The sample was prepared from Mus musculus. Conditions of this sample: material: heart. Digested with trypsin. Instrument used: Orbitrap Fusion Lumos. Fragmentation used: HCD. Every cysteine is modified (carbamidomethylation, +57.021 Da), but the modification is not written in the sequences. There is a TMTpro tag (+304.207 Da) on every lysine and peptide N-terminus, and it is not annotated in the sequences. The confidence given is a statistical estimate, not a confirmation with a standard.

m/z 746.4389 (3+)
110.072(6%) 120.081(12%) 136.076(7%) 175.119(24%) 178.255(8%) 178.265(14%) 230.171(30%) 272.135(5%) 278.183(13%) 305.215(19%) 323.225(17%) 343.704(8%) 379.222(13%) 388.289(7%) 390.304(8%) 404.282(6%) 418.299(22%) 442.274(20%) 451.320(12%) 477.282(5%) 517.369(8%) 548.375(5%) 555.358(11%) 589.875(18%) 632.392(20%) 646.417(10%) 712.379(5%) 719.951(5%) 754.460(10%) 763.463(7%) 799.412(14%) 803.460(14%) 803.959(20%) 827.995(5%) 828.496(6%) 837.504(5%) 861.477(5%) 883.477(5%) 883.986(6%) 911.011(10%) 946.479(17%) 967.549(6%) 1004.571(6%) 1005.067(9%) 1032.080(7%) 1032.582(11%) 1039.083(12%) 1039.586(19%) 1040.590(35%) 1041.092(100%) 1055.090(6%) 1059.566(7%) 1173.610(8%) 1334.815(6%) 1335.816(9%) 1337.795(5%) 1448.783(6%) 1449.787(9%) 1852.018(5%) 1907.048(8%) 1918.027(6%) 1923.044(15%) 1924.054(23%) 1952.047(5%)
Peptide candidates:
1. LVDKNIFSFYLNR (0.99)
Chemical formula: C93[13C]14H167N21[15N]4O26
Error: +3.7 ppm
Share of listed intensity explained: 34%
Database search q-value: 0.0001
Order not fixed by the main ion series: F9-N12
Annotation: {"120.081": "immonium F", "136.076": "immonium Y", "175.119": "y1", "272.135": "y2-NH3", "305.215": "intact tag", "390.304": "a1", "418.299": "b1", "517.369": "b2", "589.875": "b5++", "632.392": "b3", "646.417": "b6++", "712.379": "y5", "719.951": "b7++", "754.460": "b8-H2O++", "763.463": "b8++", "799.412": "y6", "803.460": "y10++", "803.959": "y10++ iso1", "827.995": "b9-H2O++", "828.496": "b9-NH3++", "946.479": "y7", "1059.566": "y8", "1173.610": "y9"}